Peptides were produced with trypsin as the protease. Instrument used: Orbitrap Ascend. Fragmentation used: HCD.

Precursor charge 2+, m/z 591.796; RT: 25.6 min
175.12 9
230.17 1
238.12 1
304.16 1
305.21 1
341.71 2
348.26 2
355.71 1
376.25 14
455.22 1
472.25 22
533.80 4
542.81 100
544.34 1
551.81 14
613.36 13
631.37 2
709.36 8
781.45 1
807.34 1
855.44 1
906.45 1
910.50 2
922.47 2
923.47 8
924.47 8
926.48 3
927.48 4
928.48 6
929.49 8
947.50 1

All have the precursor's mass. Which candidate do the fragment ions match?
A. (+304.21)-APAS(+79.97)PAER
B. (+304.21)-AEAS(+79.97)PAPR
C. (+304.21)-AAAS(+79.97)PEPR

Candidate A.

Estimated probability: 99%
Assignments:
precursor-H3PO4++: 542.81
y4: 472.25
b1: 376.25
b4-H3PO4: 613.36
y1: 175.12
y7-H3PO4: 709.36
b7-H3PO4: 910.50
a1: 348.26
b3: 544.34
y4-NH3: 455.22
y7: 807.34
whole tag: 305.21
y2: 304.16
b6-H3PO4: 781.45